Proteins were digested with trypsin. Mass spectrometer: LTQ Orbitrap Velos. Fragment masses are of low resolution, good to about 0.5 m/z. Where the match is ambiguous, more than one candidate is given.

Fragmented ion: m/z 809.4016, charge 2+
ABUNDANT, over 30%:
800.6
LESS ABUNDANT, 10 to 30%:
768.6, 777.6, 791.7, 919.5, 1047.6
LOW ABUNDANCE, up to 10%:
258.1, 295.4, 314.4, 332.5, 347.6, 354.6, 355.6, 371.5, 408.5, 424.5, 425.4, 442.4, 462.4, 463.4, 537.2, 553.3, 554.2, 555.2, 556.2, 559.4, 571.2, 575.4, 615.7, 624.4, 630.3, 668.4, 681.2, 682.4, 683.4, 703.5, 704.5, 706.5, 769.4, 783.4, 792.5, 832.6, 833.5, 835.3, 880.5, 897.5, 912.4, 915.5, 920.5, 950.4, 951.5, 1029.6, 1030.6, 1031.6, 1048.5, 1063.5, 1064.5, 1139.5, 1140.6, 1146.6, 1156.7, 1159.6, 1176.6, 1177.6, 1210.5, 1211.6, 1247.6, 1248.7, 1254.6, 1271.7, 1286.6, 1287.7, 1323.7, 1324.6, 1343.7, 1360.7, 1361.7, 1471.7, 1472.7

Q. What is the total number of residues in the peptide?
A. The peptide has 14 residues.

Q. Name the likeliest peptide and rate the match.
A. QELAEQSEQLDSIK (99%)

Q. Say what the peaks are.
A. 425.4: b4-NH3+, 462.4: y4+, 463.4: y4+ M+1, 554.2: b5-NH3+, 575.4: y5+, 624.4: y11++, 703.5: y6+, 704.5: y6+ M+1, 800.6: p-H2O++, 832.6: y7+, 833.5: y7+ M+1, 915.5: b8+, 919.5: y8+, 920.5: y8+ M+1, 1030.6: y9-NH3+, 1031.6: y9-NH3+ M+1, 1047.6: y9+, 1048.5: y9+ M+1, 1139.5: b10-NH3+, 1140.6: b10-NH3+ M+1, 1176.6: y10+, 1177.6: y10+ M+1, 1247.6: y11+, 1248.7: y11+ M+1, 1271.7: b11+, 1360.7: y12+, 1471.7: b13+

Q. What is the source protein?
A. Protein GrpE (grpE, Q59978), residues 84 to 97.

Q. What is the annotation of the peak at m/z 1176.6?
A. For m/z 1176.6, the assignment is y10+: the last 10 residues (EQSEQLDSIK), charge 1+.

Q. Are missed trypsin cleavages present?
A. Missed sites: 0.